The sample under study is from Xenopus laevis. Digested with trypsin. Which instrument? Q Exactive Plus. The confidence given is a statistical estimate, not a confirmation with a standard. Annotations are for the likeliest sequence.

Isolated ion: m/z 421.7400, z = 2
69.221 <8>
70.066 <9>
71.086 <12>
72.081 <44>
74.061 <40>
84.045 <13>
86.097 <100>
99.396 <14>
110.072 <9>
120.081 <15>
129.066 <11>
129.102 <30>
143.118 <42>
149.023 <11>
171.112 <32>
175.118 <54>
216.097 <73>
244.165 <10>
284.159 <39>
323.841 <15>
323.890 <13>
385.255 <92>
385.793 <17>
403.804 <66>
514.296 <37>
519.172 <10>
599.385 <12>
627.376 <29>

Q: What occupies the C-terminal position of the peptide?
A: Arginine, R.

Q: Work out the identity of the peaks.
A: 175.118 (y1 +R) | 385.255 (y3 +PL) | 514.296 (y4 +E) | 627.376 (y5 +I) | 216.097 (b2 +TN) | 74.061 (a1) | 70.066 (Imm-P) | 84.045 (Imm-E-H2O) | 86.097 (Imm-L/I)

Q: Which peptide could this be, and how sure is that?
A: TNIEPLR (strong)

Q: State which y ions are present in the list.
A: y1, y3, y4 and y5.

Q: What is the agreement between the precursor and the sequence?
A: From the calculated m/z, 421.7402, an error of -0.4 ppm follows.

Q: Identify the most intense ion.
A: The signal at m/z 86.097 is annotated Imm-L/I: the immonium ion of leucine or isoleucine.